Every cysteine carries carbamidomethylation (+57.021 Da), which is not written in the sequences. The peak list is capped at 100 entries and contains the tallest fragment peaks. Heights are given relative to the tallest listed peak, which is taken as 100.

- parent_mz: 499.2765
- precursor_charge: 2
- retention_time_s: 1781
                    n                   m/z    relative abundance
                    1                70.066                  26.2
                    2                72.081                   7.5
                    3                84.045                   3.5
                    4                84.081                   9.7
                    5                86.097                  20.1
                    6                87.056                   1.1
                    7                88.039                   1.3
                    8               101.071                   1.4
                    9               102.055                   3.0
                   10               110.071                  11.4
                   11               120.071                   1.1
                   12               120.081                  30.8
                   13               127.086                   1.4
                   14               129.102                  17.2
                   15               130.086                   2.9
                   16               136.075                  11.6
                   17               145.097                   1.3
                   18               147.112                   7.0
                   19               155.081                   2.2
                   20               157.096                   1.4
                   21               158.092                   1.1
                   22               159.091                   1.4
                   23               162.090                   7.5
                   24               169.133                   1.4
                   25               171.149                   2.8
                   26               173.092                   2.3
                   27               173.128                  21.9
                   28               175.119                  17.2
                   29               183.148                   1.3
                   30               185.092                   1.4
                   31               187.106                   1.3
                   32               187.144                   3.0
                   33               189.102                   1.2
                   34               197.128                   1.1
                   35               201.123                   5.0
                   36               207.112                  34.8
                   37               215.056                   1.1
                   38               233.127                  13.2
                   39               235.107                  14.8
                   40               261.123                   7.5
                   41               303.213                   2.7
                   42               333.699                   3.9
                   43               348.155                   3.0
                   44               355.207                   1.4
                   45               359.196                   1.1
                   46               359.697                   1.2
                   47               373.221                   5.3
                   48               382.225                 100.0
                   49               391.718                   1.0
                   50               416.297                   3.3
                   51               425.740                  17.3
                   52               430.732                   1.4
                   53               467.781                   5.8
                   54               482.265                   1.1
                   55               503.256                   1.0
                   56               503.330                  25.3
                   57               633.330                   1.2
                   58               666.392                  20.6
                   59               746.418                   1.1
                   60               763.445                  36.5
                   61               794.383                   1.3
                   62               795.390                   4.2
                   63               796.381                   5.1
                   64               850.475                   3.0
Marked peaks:
175.119: y1
303.213: y2
416.297: y3
503.330: y4
666.392: y5
333.699: y5 2+
763.445: y6
382.225: y6 2+
850.475: y7
425.740: y7 2+
235.107: b2
158.092: y1-NH3
746.418: y6-NH3
373.221: y6-H2O 2+
207.112: a2
157.096: int. SP-CO
173.128: int. SI-CO
185.092: int. SP
201.123: int. SI
233.127: int. PY-CO
261.123: int. PY
348.155: int. SPY
70.066: imm P
84.081: imm K-NH3
86.097: imm L/I
120.081: imm F
136.075: imm Y
Plausible peptides: {"FSPYSIKR": 0.99}
Mods: none | Elemental formula: C47H72N12O12 | Calculated monoisotopic mass: 996.5393 Da | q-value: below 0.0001 | Species: Nasonia vitripennis | Residues the ladder does not order: none

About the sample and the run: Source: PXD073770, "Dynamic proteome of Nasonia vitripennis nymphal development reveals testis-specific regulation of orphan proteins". The sample originates from Nasonia vitripennis. The digesting enzyme was trypsin. The mass spectrometer was Q Exactive HF.